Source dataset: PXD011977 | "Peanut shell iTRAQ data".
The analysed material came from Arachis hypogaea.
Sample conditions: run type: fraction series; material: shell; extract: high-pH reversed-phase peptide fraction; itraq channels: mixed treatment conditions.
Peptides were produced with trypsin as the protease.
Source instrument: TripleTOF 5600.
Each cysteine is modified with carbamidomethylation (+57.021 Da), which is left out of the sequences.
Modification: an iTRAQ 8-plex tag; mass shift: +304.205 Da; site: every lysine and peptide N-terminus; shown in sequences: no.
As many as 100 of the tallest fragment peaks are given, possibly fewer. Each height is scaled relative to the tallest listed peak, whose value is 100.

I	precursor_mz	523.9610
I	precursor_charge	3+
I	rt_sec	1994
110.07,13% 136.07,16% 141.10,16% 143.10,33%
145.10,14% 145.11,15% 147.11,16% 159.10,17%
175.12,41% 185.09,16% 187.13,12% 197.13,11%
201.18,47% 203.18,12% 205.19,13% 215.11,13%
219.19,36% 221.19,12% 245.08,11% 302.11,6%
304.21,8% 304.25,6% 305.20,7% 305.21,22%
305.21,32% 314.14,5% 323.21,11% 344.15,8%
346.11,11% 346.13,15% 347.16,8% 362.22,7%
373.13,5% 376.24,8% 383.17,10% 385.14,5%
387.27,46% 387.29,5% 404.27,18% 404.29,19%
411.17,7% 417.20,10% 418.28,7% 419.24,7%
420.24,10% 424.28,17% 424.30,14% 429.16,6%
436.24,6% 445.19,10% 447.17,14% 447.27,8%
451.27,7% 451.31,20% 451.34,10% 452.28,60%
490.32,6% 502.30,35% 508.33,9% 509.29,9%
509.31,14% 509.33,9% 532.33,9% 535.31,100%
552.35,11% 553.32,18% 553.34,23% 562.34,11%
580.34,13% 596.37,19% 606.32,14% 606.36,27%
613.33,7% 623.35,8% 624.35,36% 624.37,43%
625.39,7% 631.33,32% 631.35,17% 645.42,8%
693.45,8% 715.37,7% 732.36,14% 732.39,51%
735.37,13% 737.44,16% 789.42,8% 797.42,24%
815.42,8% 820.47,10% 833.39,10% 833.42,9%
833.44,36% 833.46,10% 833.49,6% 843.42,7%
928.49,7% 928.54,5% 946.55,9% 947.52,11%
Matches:
1. FTALTTEDVLR | high
PTMs: only the fixed ones; Elemental formula: C63[13C]7H116N17[15N]O22; Precursor mass error: -6.7 ppm; Bond coverage: 9 of 10; Source protein: 3'(2'),5'-bisphosphate nucleotidase (Ahy_B03g062042, A0A444ZSZ3); Taxon: Arachis hypogaea; Order not shown by the fragments: V9-L10
Peak labels: 175.12: y1, 387.27: y3, 502.30: y4, 631.35: y5, 732.39: y6, 833.44: y7, 509.29: y9(2+), 452.28: b1, 553.32: b2, 624.37: b3, 737.44: b4, 613.33: y5-18, 715.37: y6-17, 815.42: y7-18, 535.31: b2-18, 606.36: b3-18, 820.47: b5-18, 424.28: a1, 596.37: a3, 445.19: TEDV internal, 447.17: TTED internal, 305.21: intact tag